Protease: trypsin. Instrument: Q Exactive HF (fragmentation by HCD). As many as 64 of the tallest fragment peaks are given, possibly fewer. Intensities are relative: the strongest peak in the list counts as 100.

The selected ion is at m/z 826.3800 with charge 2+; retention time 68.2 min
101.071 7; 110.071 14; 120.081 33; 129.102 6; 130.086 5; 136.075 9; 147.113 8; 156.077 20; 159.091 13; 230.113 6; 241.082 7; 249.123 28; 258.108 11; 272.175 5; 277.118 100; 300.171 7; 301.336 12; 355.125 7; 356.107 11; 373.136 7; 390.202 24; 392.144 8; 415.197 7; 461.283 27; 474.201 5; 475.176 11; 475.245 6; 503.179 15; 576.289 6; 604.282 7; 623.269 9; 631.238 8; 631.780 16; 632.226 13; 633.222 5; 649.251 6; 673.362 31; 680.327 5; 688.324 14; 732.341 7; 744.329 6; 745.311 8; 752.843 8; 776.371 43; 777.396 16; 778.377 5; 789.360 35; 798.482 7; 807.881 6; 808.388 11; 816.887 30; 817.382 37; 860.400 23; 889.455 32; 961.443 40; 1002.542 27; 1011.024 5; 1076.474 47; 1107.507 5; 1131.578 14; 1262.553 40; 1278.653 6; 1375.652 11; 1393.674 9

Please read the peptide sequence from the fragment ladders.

The neutral mass of the precursor (m/z 826.3800, 2+) is 1650.745 Da.

y series from the C-terminal end, starting value H2O + H+ (19.018):
y1 156.077: +137.059 = H
y3 475.245: +319.168 = perhaps R + Y (order unknown)
y4 604.282: +129.037 = E
y5 732.341: +128.059 = Q
y6 789.360: +57.019 = G
y7 860.400: +71.040 = A
y8 961.443: +101.043 = T
y9 1076.474: +115.031 = D
y10 1262.553: +186.079 = W
Difference between MH+ and the last y ion: 389.20 = a gap, not read here

The b ions, taken from the N-terminus, build up from a proton (1.007):
b2 277.118: +276.111 = perhaps E + F (order unknown)
b3 390.202: +113.084 = L/I

These steps get as far as [gap 276.111]LWDTAGQE[gap 319.168]H, leaving the gaps open. I and L are not distinguished.

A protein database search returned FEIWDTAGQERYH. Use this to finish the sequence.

276.111 Da is FE, whose residues add up to 276.111.
319.168 Da is RY, whose residues add up to 319.164.
Whole peptide: calculated 1650.743 Da, measured 1650.745.

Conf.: 99%
Marked peaks: 277.118 is b2 | 1076.474 is y9 | 961.443 is y8 | 1262.553 is y10 | 789.360 is y6 | 120.081 is immonium F | 249.123 is a2 | 390.202 is b3 | 860.400 is y7 | 156.077 is y1 | 631.780 is y10(2+) | 688.324 is y11(2+) | 110.071 is immonium H | 159.091 is immonium W | 258.108 is QE internal | 623.269 is y10-NH3(2+) | 136.075 is immonium Y | 752.843 is y12(2+) | 415.197 is IWD internal | 604.282 is y4 | 300.171 is IW internal | 732.341 is y5 | 101.071 is immonium Q | 230.113 is TAG internal | 475.245 is y3 | 744.329 is y12-NH3(2+) | 272.175 is IW-CO internal | 474.201 is WDTA internal